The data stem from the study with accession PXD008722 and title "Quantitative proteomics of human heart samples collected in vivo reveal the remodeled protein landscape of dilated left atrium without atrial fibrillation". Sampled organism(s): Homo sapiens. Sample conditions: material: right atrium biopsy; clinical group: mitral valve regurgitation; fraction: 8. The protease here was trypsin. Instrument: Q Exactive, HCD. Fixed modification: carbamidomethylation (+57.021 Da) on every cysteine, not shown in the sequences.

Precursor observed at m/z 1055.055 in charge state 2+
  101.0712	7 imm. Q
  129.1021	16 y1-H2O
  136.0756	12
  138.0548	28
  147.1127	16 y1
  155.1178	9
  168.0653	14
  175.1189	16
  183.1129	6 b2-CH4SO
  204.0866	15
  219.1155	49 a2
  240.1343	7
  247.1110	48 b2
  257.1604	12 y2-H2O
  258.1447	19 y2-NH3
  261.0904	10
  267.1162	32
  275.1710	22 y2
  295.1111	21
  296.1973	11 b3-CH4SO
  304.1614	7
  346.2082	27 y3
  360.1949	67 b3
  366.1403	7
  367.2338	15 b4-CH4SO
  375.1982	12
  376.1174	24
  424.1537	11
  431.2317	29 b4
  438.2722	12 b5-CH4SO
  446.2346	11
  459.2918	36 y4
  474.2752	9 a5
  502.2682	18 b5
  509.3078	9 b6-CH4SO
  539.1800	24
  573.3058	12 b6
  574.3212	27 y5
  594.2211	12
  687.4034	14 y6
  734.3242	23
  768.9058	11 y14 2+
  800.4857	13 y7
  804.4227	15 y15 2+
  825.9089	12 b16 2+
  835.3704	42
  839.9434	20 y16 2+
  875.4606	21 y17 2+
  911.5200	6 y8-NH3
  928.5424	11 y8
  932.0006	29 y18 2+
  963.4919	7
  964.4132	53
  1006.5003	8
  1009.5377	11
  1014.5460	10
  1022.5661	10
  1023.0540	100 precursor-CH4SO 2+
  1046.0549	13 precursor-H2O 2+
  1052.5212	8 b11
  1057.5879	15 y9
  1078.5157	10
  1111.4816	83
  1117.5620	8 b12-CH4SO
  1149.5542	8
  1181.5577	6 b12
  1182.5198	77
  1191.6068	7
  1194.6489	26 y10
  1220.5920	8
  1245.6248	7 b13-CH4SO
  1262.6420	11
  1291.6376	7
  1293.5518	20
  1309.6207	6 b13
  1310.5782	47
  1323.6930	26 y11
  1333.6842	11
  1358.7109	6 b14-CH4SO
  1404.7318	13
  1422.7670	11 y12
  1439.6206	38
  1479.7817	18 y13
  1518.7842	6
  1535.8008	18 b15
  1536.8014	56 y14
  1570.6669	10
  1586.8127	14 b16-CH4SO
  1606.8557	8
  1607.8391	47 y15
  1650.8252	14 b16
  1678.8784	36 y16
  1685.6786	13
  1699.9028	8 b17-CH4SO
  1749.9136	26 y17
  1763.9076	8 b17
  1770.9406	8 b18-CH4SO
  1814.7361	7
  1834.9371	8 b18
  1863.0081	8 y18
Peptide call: M(+15.99)VLAAAGGVEHQ(+0.98)QLLDLAQK (high, 98%)
Molecular formula: C91H153N25O30S; Calculated monoisotopic mass: 2108.0936 Da; Intensity explained: 58%; Protein match: Cytochrome b-c1 complex subunit 1, mitochondrial (UQCRC1, P31930); Protein's organism: Homo sapiens; Observed mass: 2108.095 Da